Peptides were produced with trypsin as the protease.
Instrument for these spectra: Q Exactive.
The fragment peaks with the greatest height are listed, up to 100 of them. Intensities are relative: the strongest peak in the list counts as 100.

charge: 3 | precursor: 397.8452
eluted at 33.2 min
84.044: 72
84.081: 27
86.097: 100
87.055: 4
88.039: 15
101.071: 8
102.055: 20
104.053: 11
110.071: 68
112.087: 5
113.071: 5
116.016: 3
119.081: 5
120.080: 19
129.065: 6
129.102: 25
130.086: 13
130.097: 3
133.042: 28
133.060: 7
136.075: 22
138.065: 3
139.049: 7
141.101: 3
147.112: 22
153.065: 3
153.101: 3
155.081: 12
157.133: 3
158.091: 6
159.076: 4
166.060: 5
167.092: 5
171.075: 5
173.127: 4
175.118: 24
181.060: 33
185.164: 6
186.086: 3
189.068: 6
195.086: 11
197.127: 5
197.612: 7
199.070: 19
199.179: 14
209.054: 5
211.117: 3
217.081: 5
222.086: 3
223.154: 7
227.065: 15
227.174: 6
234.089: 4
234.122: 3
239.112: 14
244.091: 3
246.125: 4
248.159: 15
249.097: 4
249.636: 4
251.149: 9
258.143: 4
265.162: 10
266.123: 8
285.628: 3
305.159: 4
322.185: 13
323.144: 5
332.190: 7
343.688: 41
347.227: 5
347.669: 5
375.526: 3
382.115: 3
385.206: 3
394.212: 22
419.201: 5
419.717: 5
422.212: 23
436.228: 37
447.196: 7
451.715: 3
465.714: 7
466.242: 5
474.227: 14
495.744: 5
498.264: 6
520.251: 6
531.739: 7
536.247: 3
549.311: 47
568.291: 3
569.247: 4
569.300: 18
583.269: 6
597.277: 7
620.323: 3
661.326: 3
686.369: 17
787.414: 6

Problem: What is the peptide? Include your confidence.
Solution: EDC(cam)THINFR (99%)

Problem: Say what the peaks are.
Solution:
175.118	y1
322.185	y2
436.228	y3
549.311	y4
686.369	y5
343.688	y5++
787.414	y6
394.212	y6++
474.227	y7++
531.739	y8++
158.091	y1-NH3
305.159	y2-NH3
419.201	y3-NH3
385.206	y6-H2O++
465.714	y7-NH3++
227.065	b2-H2O
102.055	a1
217.081	a2
211.117	TH-CO internal
223.154	HI-CO internal
239.112	TH internal
251.149	HI internal
84.044	immonium E-H2O
86.097	immonium L/I
87.055	immonium N
88.039	immonium D
110.071	immonium H
112.087	immonium R-NH3
120.080	immonium F
133.042	immonium C(cam)

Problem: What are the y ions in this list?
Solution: y1, y2, y3, y4, y5, y6, y7 and y8.

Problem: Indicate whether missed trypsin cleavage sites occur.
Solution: No missed cleavages.